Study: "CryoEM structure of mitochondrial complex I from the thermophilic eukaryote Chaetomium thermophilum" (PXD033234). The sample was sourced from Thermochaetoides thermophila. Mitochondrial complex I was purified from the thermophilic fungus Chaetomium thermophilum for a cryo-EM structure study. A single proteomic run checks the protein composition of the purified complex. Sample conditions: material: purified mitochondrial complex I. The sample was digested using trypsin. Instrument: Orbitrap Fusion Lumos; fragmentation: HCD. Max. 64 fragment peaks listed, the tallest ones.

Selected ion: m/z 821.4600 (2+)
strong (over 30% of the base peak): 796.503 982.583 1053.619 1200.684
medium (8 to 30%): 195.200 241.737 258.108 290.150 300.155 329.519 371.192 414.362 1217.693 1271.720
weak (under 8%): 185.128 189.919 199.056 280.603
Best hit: ALGEAFAWPIQGLIR - 90%
Molecular formula: C78H120N20O19; Monoisotopic mass: 1640.9039 Da; Precursor error: +1.0 ppm; Matched intensity: 82%; Cleavages seen: 6 of 14; Protein: NADH dehydrogenase [ubiquinone] flavoprotein 1, mitochondrial (CTHT_0040970, G0SA46); Taxon: Chaetomium thermophilum; Specificity: one end was not made by the enzyme
Fragment ions:
* 185.128 = b(2)
* 258.108 = GEA internal
* 290.150 = AFA internal
* 300.155 = LGE internal
* 371.192 = b(4)
* 796.503 = y(7)
* 982.583 = y(8)
* 1053.619 = y(9)
* 1200.684 = y(10)
* 1271.720 = y(11)